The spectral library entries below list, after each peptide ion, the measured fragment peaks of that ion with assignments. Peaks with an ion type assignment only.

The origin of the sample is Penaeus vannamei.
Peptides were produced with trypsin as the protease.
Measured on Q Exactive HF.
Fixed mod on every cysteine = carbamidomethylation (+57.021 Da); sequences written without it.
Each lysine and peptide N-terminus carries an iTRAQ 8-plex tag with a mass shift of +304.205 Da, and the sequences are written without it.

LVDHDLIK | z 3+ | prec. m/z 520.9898
110.072 40 imm. H
225.099 4 internal DH-CO
253.093 10 internal DH
305.211 6 cleaved tag
368.121 7 internal DHD
376.221 2 b4-H2O²⁺
385.229 18 b4²⁺
390.301 2 a1
418.295 17 b1
433.735 9 b5-H2O²⁺
442.742 100 b5²⁺
451.317 40 y1
465.291 4 y5²⁺
467.188 3 internal VDHD
481.203 1 internal DHDL
489.370 2 a2
490.278 2 b6-H2O²⁺
499.283 10 b6²⁺
514.986 2 p-H2O³⁺
517.362 10 b2
564.401 20 y2
632.390 40 b3
677.483 11 y3
769.452 2 b4
792.511 6 y4
884.471 4 b5
Confidence: near certain, 99%

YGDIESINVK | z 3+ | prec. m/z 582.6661
102.055 19 imm. E
136.076 79 imm. Y
440.276 10 a1
451.317 100 y1
468.273 20 b1
550.383 21 y2
640.321 71 b3
647.402 11 y3-NH3
664.427 34 y3
753.406 26 b4
882.453 23 b5
951.472 37 b6-H2O
969.479 19 b6
Confidence: near certain, 99%

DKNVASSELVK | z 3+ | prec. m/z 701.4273
420.236 51 b1
451.315 100 y1
483.793 38 b3²⁺
533.327 47 b4²⁺
550.383 28 y2
568.844 33 b5²⁺
612.366 18 b6²⁺
663.473 12 y3
695.759 15 p-NH3³⁺
711.391 15 b8-H2O²⁺
720.399 51 b8²⁺
776.940 31 b9²⁺
826.475 20 b10²⁺
966.576 22 b3
1037.617 17 y7
Confidence: near certain, 99%

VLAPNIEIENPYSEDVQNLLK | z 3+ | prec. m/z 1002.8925
102.055 7 imm. E
136.076 25 imm. Y
212.103 14 internal PN
226.082 6 internal EN-H2O
228.135 6 internal NI
233.129 26 internal PY-CO
243.135 12 internal IE
244.092 8 internal EN
261.123 11 internal PY
325.189 5 internal PNI
330.144 8 internal PYS-H2O
348.156 10 internal PYS
357.178 9 internal NIE
376.288 5 a1
404.279 51 b1
451.315 88 y1
454.230 12 internal PNIE
517.363 45 b2
564.401 43 y2
588.401 100 b3
592.225 19 internal PYSED
677.485 13 y3
791.529 22 y4
799.498 23 b5
902.563 10 y5-NH3
912.583 17 b6
919.590 15 y5
1018.663 6 y6
1041.624 40 b7
1133.688 7 y7
1154.707 12 b8
1283.755 12 b9
1349.757 8 y9
1397.796 18 b10
1609.862 6 y11
Confidence: near certain, 99%